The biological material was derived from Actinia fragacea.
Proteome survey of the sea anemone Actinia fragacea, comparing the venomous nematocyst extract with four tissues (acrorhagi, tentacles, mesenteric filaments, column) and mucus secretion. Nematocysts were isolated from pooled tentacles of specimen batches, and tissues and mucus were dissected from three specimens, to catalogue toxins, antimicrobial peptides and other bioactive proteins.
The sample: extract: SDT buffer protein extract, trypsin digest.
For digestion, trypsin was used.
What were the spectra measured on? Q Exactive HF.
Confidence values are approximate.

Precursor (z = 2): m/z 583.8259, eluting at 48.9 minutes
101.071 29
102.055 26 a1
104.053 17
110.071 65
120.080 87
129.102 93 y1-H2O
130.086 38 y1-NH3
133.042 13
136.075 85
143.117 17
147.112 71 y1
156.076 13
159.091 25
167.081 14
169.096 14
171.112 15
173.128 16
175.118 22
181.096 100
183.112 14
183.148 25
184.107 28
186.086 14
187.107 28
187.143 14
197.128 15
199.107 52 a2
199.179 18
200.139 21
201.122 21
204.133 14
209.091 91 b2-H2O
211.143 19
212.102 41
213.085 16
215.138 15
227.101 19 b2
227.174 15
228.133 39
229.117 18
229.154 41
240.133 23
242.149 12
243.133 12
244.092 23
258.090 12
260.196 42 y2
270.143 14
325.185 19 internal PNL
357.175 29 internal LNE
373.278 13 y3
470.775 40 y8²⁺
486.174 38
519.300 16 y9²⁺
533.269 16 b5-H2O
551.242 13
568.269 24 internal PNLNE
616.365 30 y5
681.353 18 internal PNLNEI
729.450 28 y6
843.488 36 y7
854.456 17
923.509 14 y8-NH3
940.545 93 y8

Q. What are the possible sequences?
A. EPPNLNEILK
Confidence in the match: 99%

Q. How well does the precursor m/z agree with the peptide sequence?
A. Calculated m/z 583.8244 implies an error of +2.5 ppm.

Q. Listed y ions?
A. y1, y2, y3, y5, y6, y7, y8 and y9.

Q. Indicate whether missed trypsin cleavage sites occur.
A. No missed cleavages.

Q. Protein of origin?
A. Nucleolar protein 4-like isoform X1 (LOC116288926, A0A6P8HGE1, Actinia tenebrosa), residues 471 to 480.